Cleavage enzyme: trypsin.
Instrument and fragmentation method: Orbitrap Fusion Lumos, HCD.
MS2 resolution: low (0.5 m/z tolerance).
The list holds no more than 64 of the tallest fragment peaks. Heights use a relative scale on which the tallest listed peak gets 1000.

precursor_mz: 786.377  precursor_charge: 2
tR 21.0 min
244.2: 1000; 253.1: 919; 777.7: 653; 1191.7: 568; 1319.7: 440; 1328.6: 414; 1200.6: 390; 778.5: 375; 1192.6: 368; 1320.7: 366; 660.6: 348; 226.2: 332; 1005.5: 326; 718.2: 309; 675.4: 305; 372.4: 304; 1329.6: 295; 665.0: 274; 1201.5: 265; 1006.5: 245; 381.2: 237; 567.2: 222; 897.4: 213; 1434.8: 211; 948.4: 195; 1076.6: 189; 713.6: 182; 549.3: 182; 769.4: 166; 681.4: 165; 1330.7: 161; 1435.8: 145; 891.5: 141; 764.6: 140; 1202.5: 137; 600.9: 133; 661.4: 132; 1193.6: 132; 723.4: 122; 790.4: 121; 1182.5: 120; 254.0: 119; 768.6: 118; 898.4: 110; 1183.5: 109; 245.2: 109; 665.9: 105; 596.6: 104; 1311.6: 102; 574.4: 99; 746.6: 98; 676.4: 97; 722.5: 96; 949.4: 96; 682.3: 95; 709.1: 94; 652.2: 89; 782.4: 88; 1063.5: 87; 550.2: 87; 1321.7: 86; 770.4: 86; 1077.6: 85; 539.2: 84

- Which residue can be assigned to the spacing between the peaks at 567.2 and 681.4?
  The observed gap, 114.2, agrees with the residue mass of asparagine (N), 114.0.

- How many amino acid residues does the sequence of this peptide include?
  13 residues.

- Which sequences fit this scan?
  * HDKWNTDTSDKPK: 0.99

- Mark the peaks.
  244.2 [y2], 253.1 [b2], 777.7 [precursor-H2O++], 1191.7 [y10], 1319.7 [y11], 1328.6 [b11], 1200.6 [b10], 1192.6 [y10 13C], 1320.7 [y11 13C], 660.6 [y11++], 226.2 [y2-H2O], 1005.5 [y9], 718.2 [y12++], 675.4 [y6], 372.4 [y3], 1329.6 [b11 13C], 665.0 [b11++], 1201.5 [b10 13C], 1006.5 [y9 13C], 381.2 [b3], 567.2 [b4], 897.4 [b7], 1434.8 [y12], 713.6 [b12++], 549.3 [b4-H2O], 681.4 [b5], 1435.8 [y12 13C], 891.5 [y8], 600.9 [b10++], 790.4 [y7], 1182.5 [b10-H2O], 898.4 [b7 13C], 1311.6 [b11-NH3], 574.4 [y5], 676.4 [y6 13C], 682.3 [b5 13C], 782.4 [b6], 550.2 [b4-H2O 13C], 539.2 [a4]

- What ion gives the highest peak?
  m/z 244.2, ion y2, the last 2 residues (PK), charge 1+.

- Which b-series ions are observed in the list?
  b2, b3, b4, b5, b6, b7, b10, b11 and b12.

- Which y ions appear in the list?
  y2, y3, y5, y6, y7, y8, y9, y10, y11 and y12.

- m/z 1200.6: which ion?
  The ion observed at m/z 1200.6 is b10. It represents the first 10 residues (HDKWNTDTSD), charge 1+.